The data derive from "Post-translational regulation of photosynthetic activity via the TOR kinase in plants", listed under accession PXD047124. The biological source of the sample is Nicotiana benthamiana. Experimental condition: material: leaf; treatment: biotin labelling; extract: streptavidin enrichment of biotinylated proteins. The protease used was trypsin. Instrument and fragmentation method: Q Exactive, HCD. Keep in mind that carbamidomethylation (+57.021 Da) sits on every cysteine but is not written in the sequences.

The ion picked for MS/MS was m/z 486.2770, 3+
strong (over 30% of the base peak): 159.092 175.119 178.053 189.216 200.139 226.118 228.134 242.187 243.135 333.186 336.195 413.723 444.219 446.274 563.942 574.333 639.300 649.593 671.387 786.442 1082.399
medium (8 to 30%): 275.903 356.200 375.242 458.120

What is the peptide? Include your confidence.
LKELSTNPQLASR
Match confidence: 99%

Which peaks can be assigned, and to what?
175.119 = y(1)+ +R, 333.186 = y(3)+ +AS, 446.274 = y(4)+ +L, 574.333 = y(5)+ +Q, 671.387 = y(6)+ +P, 336.195 = y(6)++, 242.187 = b(2)+ +LK, 786.442 = b(7)+, 226.118 = int PQ, 243.135 = int EL

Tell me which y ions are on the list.
y1, y3, y4, y5 and y6.